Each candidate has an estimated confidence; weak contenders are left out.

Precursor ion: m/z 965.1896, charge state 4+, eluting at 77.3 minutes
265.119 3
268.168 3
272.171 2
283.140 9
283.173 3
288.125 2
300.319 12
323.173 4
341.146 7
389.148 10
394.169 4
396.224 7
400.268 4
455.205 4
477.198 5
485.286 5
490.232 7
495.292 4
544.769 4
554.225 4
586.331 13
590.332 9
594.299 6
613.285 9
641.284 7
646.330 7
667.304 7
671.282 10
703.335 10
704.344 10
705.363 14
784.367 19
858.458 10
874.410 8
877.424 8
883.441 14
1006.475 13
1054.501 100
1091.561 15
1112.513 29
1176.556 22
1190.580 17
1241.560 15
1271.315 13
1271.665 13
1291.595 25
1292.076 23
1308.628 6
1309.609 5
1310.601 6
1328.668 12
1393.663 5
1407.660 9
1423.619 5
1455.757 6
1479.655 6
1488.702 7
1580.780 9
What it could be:
#1 MQEPGQIVETYTEEDPEGAMSVVSVETTDDGTTRR (0.90)
Modifications: none | Molecular formula: C158H253N43O65S2 | Precursor mass error: +1.0 ppm | Share of listed intensity explained: 44% | Bonds covered: 11 of 34 | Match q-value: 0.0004 | Measured neutral mass: 3856.729 Da
Ion assignments: 1054.501: y20++, 1291.595: y24++, 1176.556: y22++, 784.367: b7+, 883.441: b8+, 705.363: y6+, 389.148: b3+, 671.282: b6+, 703.335: y20+++, 590.332: y5+, 283.140: internal-PGQ, 877.424: y16++, 396.224: internal-PGQI, 1479.655: y27-NH3++, 1423.619: y26++, 495.292: internal-PGQIV, 265.119: internal-TY

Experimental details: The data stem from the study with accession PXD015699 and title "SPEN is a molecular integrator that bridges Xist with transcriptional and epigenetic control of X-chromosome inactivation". This one is from Mus musculus. The proteins underwent trypsin digestion. Instrument: Q Exactive HF-X (fragmentation by HCD).